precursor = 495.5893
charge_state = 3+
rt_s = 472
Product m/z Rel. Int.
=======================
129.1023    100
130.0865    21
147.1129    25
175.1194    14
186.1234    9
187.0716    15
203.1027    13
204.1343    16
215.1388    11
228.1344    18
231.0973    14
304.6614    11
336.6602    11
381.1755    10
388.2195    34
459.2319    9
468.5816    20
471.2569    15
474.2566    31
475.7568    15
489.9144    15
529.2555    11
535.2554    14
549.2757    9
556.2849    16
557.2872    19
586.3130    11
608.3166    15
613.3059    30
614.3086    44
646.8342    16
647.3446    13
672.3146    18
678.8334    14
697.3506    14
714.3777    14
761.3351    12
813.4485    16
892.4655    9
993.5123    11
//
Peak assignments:
129.1023 y1-18
130.0865 y1-17
147.1129 y1
186.1234 b2
204.1343 y2
304.6614 y6-64(2+)
336.6602 y6(2+)
388.2195 y4
471.2569 y5-64
474.2566 prec-64(3+)
475.7568 b9(2+)
489.9144 prec-17(3+)
529.2555 y10(2+)
535.2554 y5
549.2757 b10(2+)
608.3166 y6-64
646.8342 y13-64(2+)
672.3146 y6
678.8334 y13(2+)
697.3506 b7-17
714.3777 b7
813.4485 b8
892.4655 y9-64
993.5123 y10-64
Proposed peptides:
  KGEITGQVHM[Oxidation]PSGK, probability 99%
Mods: oxidation on M10; Chemical formula: C62H105N19O21S; Calculated mass: 1483.7453 Da; Precursor mass error: +0.5 ppm; Cleavages seen: 9 of 13; Residues whose order the peaks leave open: E3-I4, T5-Q7, P11-S12

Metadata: Experimental condition: strain: H9c2. Digestion of the proteins employed trypsin. Precursors were fragmented using HCD.